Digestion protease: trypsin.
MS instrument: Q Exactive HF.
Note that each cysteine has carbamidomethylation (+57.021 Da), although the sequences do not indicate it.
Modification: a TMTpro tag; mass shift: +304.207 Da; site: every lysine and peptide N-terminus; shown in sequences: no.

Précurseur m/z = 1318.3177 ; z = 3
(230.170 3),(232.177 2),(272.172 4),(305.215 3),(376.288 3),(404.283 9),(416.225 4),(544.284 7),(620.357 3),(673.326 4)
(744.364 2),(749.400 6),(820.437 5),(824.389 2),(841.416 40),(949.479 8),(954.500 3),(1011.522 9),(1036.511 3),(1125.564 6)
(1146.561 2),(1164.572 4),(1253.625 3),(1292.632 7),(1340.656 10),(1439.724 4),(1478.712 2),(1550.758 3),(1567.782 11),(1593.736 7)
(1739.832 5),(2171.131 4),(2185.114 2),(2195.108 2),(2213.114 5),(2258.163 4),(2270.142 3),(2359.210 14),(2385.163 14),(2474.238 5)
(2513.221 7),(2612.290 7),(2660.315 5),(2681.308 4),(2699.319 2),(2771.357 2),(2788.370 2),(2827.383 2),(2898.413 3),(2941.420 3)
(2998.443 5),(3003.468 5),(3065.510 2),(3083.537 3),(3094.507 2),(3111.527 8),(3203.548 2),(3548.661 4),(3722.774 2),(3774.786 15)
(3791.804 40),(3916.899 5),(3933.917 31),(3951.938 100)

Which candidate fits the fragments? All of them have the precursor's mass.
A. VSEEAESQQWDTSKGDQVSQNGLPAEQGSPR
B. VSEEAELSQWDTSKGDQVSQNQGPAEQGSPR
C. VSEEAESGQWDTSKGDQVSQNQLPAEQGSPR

(A)
A count of matched b and y ions gives 24 for A, 11 for B and 13 for C.

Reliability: 99%
Identified fragments: y2 272.172, y4 416.225, y5 544.284, y6 673.326, y7 744.364, y8 841.416, y9 954.500, y10 1011.522, y11 1125.564, y12 1253.625, y13 1340.656, y14 1439.724, y15 1567.782, y17 1739.832, b1 404.283, b3 620.357, b4 749.400, b5 820.437, b6 949.479, b7 1036.511, b8 1164.572, b9 1292.632, b10 1478.712, b11 1593.736, y8-NH3 824.389, y15-NH3 1550.758, y23-H2O 2771.357, b8-H2O 1146.561, b23-H2O 3094.507, a1 376.288, cleaved tag 305.215